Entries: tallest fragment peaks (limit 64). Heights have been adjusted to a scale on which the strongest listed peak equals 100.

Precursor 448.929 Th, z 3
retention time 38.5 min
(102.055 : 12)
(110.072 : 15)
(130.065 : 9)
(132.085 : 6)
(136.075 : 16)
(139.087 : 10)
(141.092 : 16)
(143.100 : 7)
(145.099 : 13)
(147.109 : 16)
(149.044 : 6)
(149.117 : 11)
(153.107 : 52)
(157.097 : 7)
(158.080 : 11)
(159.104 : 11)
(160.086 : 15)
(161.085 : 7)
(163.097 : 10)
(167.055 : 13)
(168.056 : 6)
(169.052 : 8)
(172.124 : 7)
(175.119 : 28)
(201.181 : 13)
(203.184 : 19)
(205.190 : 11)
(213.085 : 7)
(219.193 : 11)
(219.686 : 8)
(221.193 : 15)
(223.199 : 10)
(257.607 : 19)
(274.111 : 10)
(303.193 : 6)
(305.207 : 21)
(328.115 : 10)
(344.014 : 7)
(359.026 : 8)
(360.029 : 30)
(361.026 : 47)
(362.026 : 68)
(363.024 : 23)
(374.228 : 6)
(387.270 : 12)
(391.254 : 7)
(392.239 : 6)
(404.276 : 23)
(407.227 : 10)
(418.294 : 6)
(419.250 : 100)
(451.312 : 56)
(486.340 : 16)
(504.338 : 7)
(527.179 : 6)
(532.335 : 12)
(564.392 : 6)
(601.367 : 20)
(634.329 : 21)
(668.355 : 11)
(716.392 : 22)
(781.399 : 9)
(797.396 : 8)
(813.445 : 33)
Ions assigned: 175.119 y1 | 387.270 y3 | 486.340 y4 | 601.367 y5 | 716.392 y6 | 813.445 y7 | 407.227 y7²⁺ | 419.250 b1 | 532.335 b2 | 391.254 a1 | 504.338 a2 | 328.115 internal PDD
Proposed sequence: [iTRAQ8plex]-NIPDDVLVR
Confidence: 99%
Molecular formula: C52[13C]7H101N16[15N]O18
Explained intensity: 26%
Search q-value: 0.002
Protein match: Dipeptidase (C7M84_020850, A0A3R7P503)
Residues: 290-298
Species: Penaeus vannamei
Precursor neutral mass: 1343.765 Da
Order not fixed by the main ion series: L7-V8

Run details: The material is from Penaeus vannamei. Hepatopancreas protein extraction, iTRAQ labelling of pooled subgroups (3 per group), LC-MS/MS on a Q Exactive HF. Conditions of this sample: material: hepatopancreas; treatment: white spot syndrome virus infection; time: 12 h post infection. Proteolytic enzyme: trypsin. Instrument | Q Exactive HF.